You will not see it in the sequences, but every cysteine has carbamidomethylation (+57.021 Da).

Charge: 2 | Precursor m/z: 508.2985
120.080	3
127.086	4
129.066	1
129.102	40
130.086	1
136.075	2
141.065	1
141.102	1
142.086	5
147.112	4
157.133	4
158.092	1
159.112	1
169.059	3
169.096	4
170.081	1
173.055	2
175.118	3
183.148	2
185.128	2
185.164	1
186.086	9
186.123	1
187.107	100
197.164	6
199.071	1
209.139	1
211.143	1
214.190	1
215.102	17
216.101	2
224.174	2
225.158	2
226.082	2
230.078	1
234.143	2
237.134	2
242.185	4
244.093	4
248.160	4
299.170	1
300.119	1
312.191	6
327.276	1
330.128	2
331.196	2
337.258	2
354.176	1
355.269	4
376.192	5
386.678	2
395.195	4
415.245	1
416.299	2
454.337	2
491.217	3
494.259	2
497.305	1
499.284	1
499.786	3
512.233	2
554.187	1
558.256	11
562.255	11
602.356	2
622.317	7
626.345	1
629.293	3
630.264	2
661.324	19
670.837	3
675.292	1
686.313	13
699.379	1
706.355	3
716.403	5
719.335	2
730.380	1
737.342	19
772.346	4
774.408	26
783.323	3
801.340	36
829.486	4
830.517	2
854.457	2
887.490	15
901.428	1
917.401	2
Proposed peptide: KLIVADSNR (near certain)
Modified residues: none
Molecular formula: C43H78N14O14
Theoretical neutral mass: 1014.5822 Da
Mass error: +0.2 ppm
Backbone bonds with an ion: 7 of 8
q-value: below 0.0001
Source protein: WDHD1/CFT4 second beta-propeller domain-containing protein (ctf-4, Q19520)
Protein positions: 307-315
Peak annotations: 175.118 is y(1), 376.192 is y(3), 491.217 is y(4), 562.255 is y(5), 661.324 is y(6), 774.408 is y(7), 887.490 is y(8), 242.185 is b(2), 355.269 is b(3), 454.337 is b(4), 158.092 is y(1)-NH3, 224.174 is b(2)-H2O, 225.158 is b(2)-NH3, 337.258 is b(3)-H2O, 312.191 is b(6)-NH3(2+), 214.190 is a(2), 327.276 is a(3), 499.786 is precursor-NH3(2+)

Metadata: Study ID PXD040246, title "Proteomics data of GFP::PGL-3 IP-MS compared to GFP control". In terms of species, the sample is from Caenorhabditis elegans. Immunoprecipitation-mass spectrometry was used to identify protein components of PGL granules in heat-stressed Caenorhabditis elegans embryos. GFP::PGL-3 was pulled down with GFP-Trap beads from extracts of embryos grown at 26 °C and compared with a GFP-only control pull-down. Conditions of this sample: material: embryos; treatment: heat stress (26 °C); extract: GFP-Trap immunoprecipitation. The proteins were cleaved with trypsin. Fragmentation: HCD; instrument: Orbitrap Exploris 480.